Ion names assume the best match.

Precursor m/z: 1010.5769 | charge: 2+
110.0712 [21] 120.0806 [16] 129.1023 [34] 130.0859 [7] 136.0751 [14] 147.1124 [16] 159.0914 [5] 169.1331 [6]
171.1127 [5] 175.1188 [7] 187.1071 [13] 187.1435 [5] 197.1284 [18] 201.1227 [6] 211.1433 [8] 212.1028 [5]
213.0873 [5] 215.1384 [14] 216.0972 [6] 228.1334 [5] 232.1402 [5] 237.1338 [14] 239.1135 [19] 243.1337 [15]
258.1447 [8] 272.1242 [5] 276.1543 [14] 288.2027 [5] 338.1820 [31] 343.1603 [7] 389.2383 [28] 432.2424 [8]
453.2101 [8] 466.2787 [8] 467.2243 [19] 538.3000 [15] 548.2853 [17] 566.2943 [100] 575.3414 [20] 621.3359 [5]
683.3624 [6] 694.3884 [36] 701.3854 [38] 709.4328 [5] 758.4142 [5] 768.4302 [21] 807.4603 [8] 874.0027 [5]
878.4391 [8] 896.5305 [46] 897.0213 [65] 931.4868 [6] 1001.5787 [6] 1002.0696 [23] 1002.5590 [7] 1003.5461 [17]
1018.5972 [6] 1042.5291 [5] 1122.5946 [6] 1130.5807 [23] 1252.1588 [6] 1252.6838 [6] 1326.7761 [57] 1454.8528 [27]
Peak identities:
- 147.1124: y1 +K
- 276.1543: y2 +E
- 389.2383: y3 +I
- 575.3414: y5 +SV
- 1003.5461: y8 +WIE
- 1326.7761: y11 +PLI
- 1454.8528: y12 +K
- 896.5305: y15^2+ +THV
- 467.2243: b4
- 566.2943: b5 +V
- 694.3884: b6 +K
- 129.1023: y1-H2O
- 130.0859: y1-NH3
- 258.1447: y2-H2O
- 548.2853: b5-H2O
- 758.4142: b13-NH3^2+
- 807.4603: b14-H2O^2+
- 201.1227: a2
- 538.3000: a5
- 1001.5787: precursor-H2O^2+
- 1002.0696: precursor-NH3^2+
- 187.1071: internal SV
- 211.1433: internal PL
- 215.1384: internal IE-CO
- 237.1338: internal HV
- 239.1135: internal TH
- 243.1337: internal IE
- 338.1820: internal THV
- 453.2101: internal N(+0.98)THV
- 466.2787: internal THVK
- 110.0712: Imm-H
- 159.0914: Imm-W
Best match: LN(+0.98)THVKPLIWIESVIEK (high, 99%)
Molecular formula: C95H154N22O26; Calculated monoisotopic mass: 2019.1405 Da; Explained intensity: 66%; Backbone bonds with an ion: 9 of 16; Protein match: AP-1 complex subunit mu-1 (AP1M1, Q9BXS5); Organism: Homo sapiens; Residues whose order the peaks leave open: L1-N2, T3-H4, P7-I9, W10-E12, S13-V14

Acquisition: Taxon: Homo sapiens. Protein digestion was performed with trypsin. Method used for fragmentation: HCD.